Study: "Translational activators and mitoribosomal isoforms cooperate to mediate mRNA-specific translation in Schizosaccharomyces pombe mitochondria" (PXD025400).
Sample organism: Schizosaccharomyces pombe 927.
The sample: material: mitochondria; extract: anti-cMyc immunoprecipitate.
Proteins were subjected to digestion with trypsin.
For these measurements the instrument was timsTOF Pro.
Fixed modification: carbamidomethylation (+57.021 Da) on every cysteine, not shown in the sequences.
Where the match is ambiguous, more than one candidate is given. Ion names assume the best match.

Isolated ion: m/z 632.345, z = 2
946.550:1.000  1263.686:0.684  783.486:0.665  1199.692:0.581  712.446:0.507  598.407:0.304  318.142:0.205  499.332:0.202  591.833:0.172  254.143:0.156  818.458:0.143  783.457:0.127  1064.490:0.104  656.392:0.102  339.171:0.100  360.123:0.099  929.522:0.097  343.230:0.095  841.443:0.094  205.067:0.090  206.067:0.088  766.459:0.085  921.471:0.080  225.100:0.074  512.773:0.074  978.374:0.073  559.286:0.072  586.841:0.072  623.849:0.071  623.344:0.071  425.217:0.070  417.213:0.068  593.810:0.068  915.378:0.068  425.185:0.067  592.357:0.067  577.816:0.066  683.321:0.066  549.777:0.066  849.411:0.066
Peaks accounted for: 343.23 -> y3 +PVK, 499.33 -> y4 +R, 598.41 -> y5 +V, 712.45 -> y6 +N, 783.49 -> y7 +A, 946.55 -> y8 +Y, 205.07 -> b2 +M[Oxidation]G, 921.47 -> b8, 559.29 -> b10++ +PV, 766.46 -> y7-NH3, 929.52 -> y8-NH3, 417.21 -> b4-CH4SO, 623.34 -> p-H2O++, 1263.69 -> p, 623.85 -> p-H2O++ iso1
Assignment: M[Oxidation]GLYANVRPVK - confident, 99%
Mods: oxidation on M1
Elemental formula: C56H94N16O15S
Monoisotopic mass: 1262.6805 Da
Backbone bonds with an ion: 8 of 10
Organism: Schizosaccharomyces pombe
Order not shown by the fragments: M1-G2, P9-V10